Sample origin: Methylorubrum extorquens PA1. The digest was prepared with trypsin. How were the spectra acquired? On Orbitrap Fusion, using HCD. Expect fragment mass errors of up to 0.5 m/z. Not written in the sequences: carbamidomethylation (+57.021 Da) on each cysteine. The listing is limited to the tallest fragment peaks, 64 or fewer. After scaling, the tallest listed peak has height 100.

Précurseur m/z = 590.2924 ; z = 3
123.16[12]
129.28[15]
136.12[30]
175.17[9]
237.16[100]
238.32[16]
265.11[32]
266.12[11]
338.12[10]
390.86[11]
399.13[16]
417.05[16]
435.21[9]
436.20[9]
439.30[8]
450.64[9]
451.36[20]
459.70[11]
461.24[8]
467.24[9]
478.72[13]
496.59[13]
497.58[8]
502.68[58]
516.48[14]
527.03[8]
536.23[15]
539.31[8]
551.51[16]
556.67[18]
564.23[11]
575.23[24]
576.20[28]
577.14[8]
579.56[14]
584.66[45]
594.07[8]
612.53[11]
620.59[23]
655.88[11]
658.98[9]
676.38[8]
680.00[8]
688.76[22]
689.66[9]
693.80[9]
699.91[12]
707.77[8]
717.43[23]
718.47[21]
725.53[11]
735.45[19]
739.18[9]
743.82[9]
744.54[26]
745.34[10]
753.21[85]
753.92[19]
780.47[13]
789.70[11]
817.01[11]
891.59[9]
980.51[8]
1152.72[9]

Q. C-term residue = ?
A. Arginine, i.e. R.

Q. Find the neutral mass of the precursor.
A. 1767.855 Da, which is the difference m/z − 1.00728 multiplied by 3.

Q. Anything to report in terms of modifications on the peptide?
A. None to report.

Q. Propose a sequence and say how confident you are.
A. TYAGHSTAAESNKLYR (prob. 99%)

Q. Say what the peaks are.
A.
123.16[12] unknown
129.28[15] unknown
136.12[30] immonium Y
175.17[9] y1
237.16[100] a2
238.32[16] unknown
265.11[32] b2
266.12[11] unknown
338.12[10] y2
390.86[11] y6++
399.13[16] unknown
417.05[16] unknown
435.21[9] unknown
436.20[9] unknown
439.30[8] unknown
450.64[9] unknown
451.36[20] y3
459.70[11] unknown
461.24[8] unknown
467.24[9] unknown
478.72[13] unknown
496.59[13] unknown
497.58[8] unknown
502.68[58] y14+++
516.48[14] unknown
527.03[8] unknown
536.23[15] unknown
539.31[8] unknown
551.51[16] unknown
556.67[18] unknown
564.23[11] unknown
575.23[24] unknown
576.20[28] unknown
577.14[8] unknown
579.56[14] y4
584.66[45] parent-H2O+++
594.07[8] unknown
612.53[11] unknown
620.59[23] y11++
655.88[11] unknown
658.98[9] unknown
676.38[8] y5-NH3
680.00[8] unknown
688.76[22] unknown
689.66[9] unknown
693.80[9] unknown
699.91[12] unknown
707.77[8] unknown
717.43[23] y13++
718.47[21] unknown
725.53[11] unknown
735.45[19] unknown
739.18[9] unknown
743.82[9] unknown
744.54[26] unknown
745.34[10] unknown
753.21[85] y14++
753.92[19] unknown
780.47[13] y6
789.70[11] unknown
817.01[11] unknown
891.59[9] y7-H2O
980.51[8] y8
1152.72[9] y10

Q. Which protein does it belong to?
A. Protein meaA (KEC54_01200, A0AAX3WFR7), residues 20 to 35.